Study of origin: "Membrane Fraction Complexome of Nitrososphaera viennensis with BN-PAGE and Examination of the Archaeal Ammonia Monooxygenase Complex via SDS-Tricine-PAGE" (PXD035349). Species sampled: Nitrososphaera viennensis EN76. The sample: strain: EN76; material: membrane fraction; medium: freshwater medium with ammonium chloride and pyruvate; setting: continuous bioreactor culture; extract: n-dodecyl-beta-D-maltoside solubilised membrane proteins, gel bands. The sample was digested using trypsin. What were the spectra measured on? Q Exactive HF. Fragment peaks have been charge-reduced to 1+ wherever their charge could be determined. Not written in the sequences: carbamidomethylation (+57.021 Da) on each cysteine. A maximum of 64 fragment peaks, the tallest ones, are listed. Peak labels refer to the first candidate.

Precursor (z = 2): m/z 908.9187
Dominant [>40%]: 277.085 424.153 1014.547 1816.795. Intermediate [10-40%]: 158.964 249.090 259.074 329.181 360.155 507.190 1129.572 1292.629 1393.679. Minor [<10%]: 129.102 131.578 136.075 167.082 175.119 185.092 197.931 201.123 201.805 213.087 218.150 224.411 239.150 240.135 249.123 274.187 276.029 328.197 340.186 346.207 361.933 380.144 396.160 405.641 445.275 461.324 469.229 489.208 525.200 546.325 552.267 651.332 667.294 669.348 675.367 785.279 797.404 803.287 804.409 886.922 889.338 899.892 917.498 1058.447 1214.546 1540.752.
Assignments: y2 +KA = 218.150, y3 +Q = 346.207, y4 +V = 445.275, y5 +T = 546.325, y6 +E = 675.367, y7 +E = 804.409, y8 +L = 917.498, y9 +P = 1014.547, y10 +D = 1129.572, y11 +Y = 1292.629, y12 +T = 1393.679, y13 +F = 1540.752, b2 +M[+15.9949]E = 277.085, b3 +F = 424.153, b4 +T = 525.200, b6 +YD = 803.287, y2-NH3 = 201.123, y3-H2O = 328.197, y3-NH3 = 329.181, b2-CH4SO = 213.087, b2-H2O = 259.074, b3-CH4SO = 360.155, b4-H2O = 507.190, b6-H2O = 785.279, a2 = 249.090, a3 = 396.160, FT internal = 249.123, PLE internal = 340.186, TYD internal = 380.144, PLEE internal = 469.229, PLEETV internal = 669.348, immonium Y = 136.075
Hits:
1. M[+15.9949]EFTYDPLEETVQKA (99%)
Formula: C80H121N17O29S
Source protein: ABC uptake transporter, substrate-binding protein (NVIE_028050, A0A060HUG7)
Termini: one end was not made by the enzyme
Order not shown by the fragments: M1-E2, K14-A15